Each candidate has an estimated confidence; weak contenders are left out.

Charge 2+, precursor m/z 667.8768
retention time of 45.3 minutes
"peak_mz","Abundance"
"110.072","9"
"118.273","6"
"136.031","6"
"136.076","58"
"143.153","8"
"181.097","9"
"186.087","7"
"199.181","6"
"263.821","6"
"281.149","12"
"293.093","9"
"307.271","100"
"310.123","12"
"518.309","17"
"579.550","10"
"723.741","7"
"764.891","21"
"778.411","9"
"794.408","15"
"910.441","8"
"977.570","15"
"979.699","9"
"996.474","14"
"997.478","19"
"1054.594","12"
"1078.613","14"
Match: GAGATNTLRIVYV [0.90]
Modified residues: none
Monoisotopic mass: 1333.7354 Da
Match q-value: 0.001
Fragment ions: 136.076 (imm(Y)); 186.087 (b3); 281.149 (y2); 977.570 (y8); 1054.594 (b11); 1078.613 (y9)

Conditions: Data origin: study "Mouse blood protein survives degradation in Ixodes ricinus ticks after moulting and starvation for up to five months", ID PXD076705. Species sampled: Ixodes ricinus. Conditions of this sample: material: whole tick protein extract (pooled ticks). For digestion, trypsin was used. The peptide ions were fragmented by HCD; the mass spectrometer was Q Exactive HF.